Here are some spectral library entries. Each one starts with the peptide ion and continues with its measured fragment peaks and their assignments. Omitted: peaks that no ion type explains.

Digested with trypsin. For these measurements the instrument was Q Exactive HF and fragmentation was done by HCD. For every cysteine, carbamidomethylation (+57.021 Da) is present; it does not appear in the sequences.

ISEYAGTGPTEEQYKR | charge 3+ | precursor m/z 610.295
136.076 857 Imm-Y
173.128 628 a2+
175.119 647 y1+
183.113 428 b2-H2O+
189.087 184 internal SE-CO
201.123 501 b2+
207.113 210 internal YA-CO
217.082 491 internal SE
235.108 224 internal YA
312.155 462 b3-H2O+
380.145 406 internal SEY
525.764 613 y8++
554.274 969 y9++
594.341 244 y4+
604.799 326 y10++
624.305 262 y11-H2O++
633.309 862 y11++
659.822 224 y12-H2O++
668.827 765 y12++
723.378 450 y5+
750.358 508 y13++
852.421 362 y6+
858.397 353 y15++
953.467 263 y7+
1050.521 805 y8+
1107.542 999 y9+
1208.590 261 y10+
1265.611 542 y11+
1336.650 250 y12+
How sure: secure, 99%

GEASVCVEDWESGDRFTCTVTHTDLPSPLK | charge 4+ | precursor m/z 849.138
120.081 340 Imm-F
129.102 256 y1-H2O+
130.086 156 y1-NH3+
133.043 247 Imm-C(cam)
147.113 346 y1+
159.077 616 a2+
187.071 999 b2+
232.111 534 internal VC-CO
258.108 339 b3+
260.106 382 internal VC
327.128 317 b4-H2O+
345.140 238 b4+
357.250 265 y3+
426.197 155 b5-H2O+
541.334 231 y5+
654.418 256 y6+
870.495 248 y8+
897.747 362 y23+++
930.787 303 y24+++
984.133 626 y25+++
1007.553 185 y9+
1066.531 223 y19++
1108.599 266 y10+
1131.051 196 y20++
1224.086 181 y21++
1224.589 303 y21++ isotope
1281.604 231 y22++
How sure: secure, 99%

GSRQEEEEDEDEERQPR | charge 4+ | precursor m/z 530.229
175.119 107 y1+
245.079 87 internal ED
272.172 122 y2+
278.669 143 y4++
343.192 159 y5++
407.713 287 y6++
412.196 89 b4-NH3+
429.221 150 b4+
465.227 303 y7++
520.743 118 y8-H2O++
558.267 323 b5+
587.262 999 y9++
642.777 332 y10-H2O++
651.782 730 y10++
687.306 367 b6+
707.297 357 y11-H2O++
716.303 661 y11++
771.827 119 y12-H2O++
780.827 118 y12++
816.352 196 b7+
How sure: secure, 99%